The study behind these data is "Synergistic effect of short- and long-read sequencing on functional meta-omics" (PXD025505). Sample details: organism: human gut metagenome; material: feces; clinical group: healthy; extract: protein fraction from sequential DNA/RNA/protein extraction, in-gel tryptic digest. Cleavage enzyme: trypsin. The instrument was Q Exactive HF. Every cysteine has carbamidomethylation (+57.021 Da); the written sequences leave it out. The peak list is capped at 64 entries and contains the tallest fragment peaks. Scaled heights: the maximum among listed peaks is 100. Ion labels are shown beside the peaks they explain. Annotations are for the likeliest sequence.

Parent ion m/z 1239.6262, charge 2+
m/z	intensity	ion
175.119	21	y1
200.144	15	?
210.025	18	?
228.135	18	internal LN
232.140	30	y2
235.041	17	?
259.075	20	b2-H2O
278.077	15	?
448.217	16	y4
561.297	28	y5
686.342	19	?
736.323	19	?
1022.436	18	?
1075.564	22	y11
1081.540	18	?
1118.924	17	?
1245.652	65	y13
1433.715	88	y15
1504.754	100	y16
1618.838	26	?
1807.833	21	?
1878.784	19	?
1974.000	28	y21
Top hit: EM[Oxidation]LNPTSAIAGMGLGSSVALITDGR via the M+1 peak (probable)
Mods: oxidation on M2; Elemental formula: C103H177N29O37S2; Calculated mass: 2476.2302 Da; Share of listed intensity explained: 66%; Bond coverage: 9 of 24; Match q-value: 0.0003; Neutral mass: 2477.238 Da (M+1 peak); Residues the ladder does not order: E1-N4, P5-I9, G11-M12, G13-L14, G15-L20, T22-D23